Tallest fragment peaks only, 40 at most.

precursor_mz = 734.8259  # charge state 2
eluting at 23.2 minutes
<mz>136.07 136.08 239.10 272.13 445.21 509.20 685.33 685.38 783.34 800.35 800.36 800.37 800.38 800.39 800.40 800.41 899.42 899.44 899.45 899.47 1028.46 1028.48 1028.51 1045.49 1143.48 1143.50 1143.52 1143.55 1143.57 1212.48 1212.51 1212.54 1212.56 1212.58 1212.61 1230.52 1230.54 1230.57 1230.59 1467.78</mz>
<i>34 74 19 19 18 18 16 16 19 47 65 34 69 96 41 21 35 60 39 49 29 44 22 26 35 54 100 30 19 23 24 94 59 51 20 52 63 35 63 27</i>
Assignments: 239.10 [y2 +YG], 272.13 [b2 +DR], 685.33 [b5 +WIN], 800.37 [b6 +D], 899.44 [b7 +V], 1028.48 [b8 +E], 1143.50 [b9 +D], 1230.54 [b10 +S], 783.34 [b6-NH3], 1212.54 [b10-H2O], 136.08 [immonium Y]
Suggested sequence: DRWINDVEDSYG, very strong, 99%
Elemental formula: C63H89N17O24 | Mass error: +7.2 ppm

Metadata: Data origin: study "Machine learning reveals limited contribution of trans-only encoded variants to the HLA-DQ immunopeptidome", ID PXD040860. The sample analysed here came from Homo sapiens. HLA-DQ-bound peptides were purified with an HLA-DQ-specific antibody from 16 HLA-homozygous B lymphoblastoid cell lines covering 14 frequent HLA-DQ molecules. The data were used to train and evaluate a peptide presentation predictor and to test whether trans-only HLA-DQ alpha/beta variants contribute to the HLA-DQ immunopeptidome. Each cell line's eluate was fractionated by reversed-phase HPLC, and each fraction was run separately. The samples were not digested with a protease. Recorded on TripleTOF 5600.